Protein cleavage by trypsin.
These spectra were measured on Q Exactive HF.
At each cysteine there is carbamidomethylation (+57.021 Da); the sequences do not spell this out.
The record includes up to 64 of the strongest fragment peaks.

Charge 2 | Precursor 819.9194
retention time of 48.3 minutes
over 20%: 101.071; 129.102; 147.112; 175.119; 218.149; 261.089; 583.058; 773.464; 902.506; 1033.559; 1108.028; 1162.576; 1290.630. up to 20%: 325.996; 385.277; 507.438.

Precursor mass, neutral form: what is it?
Subtract 1.00728 from the m/z and multiply the result by 2: 1637.824 Da.

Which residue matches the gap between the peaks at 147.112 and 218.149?
The difference is 71.037, which corresponds to alanine (A), residue mass 71.037.

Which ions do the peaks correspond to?
147.112 (y1 +K), 218.149 (y2 +A), 773.464 (b6), 902.506 (b7 +E), 129.102 (y1-H2O), 261.089 (int EM), 101.071 (immonium Q)

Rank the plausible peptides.
1) RLLYNLEMEQMAK (99%)

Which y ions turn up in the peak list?
y1 and y2.

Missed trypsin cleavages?
The enzyme failed to cut after R1, giving a count of 1.